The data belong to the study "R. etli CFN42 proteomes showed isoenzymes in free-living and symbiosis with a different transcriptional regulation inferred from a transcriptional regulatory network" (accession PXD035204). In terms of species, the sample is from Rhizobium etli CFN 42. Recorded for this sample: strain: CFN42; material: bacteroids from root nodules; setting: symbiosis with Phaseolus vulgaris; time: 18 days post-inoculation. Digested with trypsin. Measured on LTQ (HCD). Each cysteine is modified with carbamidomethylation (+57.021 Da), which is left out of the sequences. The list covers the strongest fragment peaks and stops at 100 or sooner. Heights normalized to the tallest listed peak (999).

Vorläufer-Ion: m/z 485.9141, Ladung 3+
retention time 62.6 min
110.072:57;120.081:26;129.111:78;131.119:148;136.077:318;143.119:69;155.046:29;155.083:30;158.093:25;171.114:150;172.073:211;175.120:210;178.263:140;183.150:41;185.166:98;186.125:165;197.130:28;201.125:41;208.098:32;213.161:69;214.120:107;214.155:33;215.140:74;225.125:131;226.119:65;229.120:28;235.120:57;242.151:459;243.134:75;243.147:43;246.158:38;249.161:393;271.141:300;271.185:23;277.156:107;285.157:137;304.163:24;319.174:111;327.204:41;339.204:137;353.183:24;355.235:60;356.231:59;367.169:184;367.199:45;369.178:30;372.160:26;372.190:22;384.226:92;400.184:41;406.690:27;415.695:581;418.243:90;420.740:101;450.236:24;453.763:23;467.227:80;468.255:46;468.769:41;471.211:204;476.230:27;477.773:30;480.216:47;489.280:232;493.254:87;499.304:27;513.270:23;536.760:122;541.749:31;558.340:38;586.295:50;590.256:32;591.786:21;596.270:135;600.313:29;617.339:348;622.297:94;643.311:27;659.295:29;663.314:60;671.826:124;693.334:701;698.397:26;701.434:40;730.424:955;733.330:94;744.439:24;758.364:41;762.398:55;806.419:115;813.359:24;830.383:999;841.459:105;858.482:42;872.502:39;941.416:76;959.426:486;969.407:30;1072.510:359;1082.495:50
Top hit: IGNVIEPHEYER
Match confidence: 0.99
PTMs: none
Monoisotopic mass: 1454.7154 Da
Share of listed intensity explained: 43%
Stretches of unproven order: none
Peak annotations: 110.072 (immonium H) | 136.077 (immonium Y) | 143.119 (a2) | 158.093 (y1-NH3) | 171.114 (b2) | 175.120 (y1) | 271.141 (int GNV) | 285.157 (b3) | 304.163 (y2) | 327.204 (int NVI) | 356.231 (a4) | 367.169 (y5++) | 367.199 (b4-NH3) | 384.226 (b4) | 406.690 (y6-H2O++) | 415.695 (y6++) | 467.227 (y3) | 471.211 (y7-H2O++) | 480.216 (y7++) | 536.760 (y8++) | 586.295 (y9++) | 596.270 (y4) | 643.311 (y10++) | 663.314 (y11-NH3++) | 671.826 (y11++) | 733.330 (y5) | 813.359 (y6-NH3) | 830.383 (y6) | 941.416 (y7-H2O) | 959.426 (y7) | 1072.510 (y8)
Probable co-eluting peptide: LQLQAVGSR (2+, m/z 486.29): 242.151 (b2) | 319.174 (y3) | 355.235 (b3) | 418.243 (y4) | 489.280 (y5) | 617.339 (y6) | 730.424 (y7) | 858.482 (y8)